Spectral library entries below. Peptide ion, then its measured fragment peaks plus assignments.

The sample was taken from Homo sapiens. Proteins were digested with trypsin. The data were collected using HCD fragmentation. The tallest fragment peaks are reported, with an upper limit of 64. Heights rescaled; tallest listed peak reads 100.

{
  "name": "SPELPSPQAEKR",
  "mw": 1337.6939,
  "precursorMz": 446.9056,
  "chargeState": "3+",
  "peakList": {"115.086": 2, "129.102": 3, "149.024": 11, "149.045": 17, "150.044": 5, "151.042": 3, "157.097": [35, "a2"], "167.034": 3, "167.055": 4, "167.081": [3, "b2-H2O"], "175.119": [8, "y1"], "185.092": [32, "b2"], "197.128": 6, "199.108": 5, "201.123": 2, "215.139": 11, "223.064": 5, "225.042": 4, "225.123": 2, "226.119": 5, "227.102": 12, "243.133": 5, "296.124": [11, "b3-H2O"], "303.214": [17, "y2"], "314.135": [34, "b3"], "325.987": 5, "326.985": 2, "340.186": [6, "int PEL"], "341.017": 22, "342.018": 44, "343.016": 35, "343.999": 3, "344.994": 2, "359.029": 45, "360.029": 100, "361.026": 82, "364.706": [6, "y6²⁺"], "399.224": [10, "a4"], "409.209": [6, "b4-H2O"], "410.205": [2, "int PSPQ"], "417.893": [2, "y11³⁺"], "426.200": [3, "int PQAE"], "427.218": [12, "b4"], "429.088": 5, "430.090": 33, "431.087": 30, "432.256": [3, "y3"], "456.748": [14, "y8²⁺"], "470.236": 11, "503.294": [15, "y4"], "513.290": [6, "y9²⁺"], "524.271": [3, "b5"], "572.307": 4, "577.810": [3, "y10²⁺"], "583.318": 6, "593.291": [3, "b6-H2O"], "610.282": [2, "int PSPQAE"], "611.298": [5, "b6"], "614.328": [2, "y5-NH3"], "631.354": [5, "y5"], "728.406": [23, "y6"], "756.389": 4, "815.439": [7, "y7"], "912.485": [9, "y8"]}
}
Reliability: 99%

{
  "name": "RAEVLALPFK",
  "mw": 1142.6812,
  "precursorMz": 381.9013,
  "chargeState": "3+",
  "peakList": {"84.045": [3, "Imm-E-H2O"], "84.082": [8, "Imm-K-NH3"], "86.097": [100, "Imm-L/I"], "87.056": 1, "88.040": 1, "102.056": [2, "Imm-E"], "110.072": 2, "112.088": [1, "Imm-R-NH3"], "116.071": 1, "120.081": [5, "Imm-F"], "129.103": [10, "y1-H2O"], "130.050": 1, "130.087": [7, "y1-NH3"], "136.076": 2, "147.113": [16, "y1"], "157.109": 1, "157.134": [7, "int LA-CO"], "169.134": 1, "175.072": 1, "175.119": 2, "183.149": [2, "int LP-CO"], "185.128": [4, "int LA"], "187.145": 2, "197.129": 1, "199.181": 1, "211.145": [2, "int LP"], "217.134": [18, "int PF-CO"], "228.147": [3, "b2"], "245.129": [11, "int PF"], "263.139": 2, "276.171": [2, "b5-H2O²⁺"], "280.129": 1, "282.182": [1, "int ALP"], "288.204": 1, "294.182": [14, "y2"], "297.157": 1, "325.152": 2, "329.193": [6, "a3"], "340.162": [1, "b3-NH3"], "357.189": [37, "b3"], "373.221": [2, "y3-H2O"], "385.259": 1, "391.235": [46, "y3"], "428.262": [15, "a4"], "456.257": [43, "b4"], "504.319": [7, "y4"], "541.347": [5, "a5"], "569.342": [14, "b5"], "575.356": [11, "y5"], "595.360": 1, "612.384": [7, "a6"], "640.379": [17, "b6"], "650.426": 1, "688.444": [2, "y6"], "725.467": 1}
}
Reliability: 99%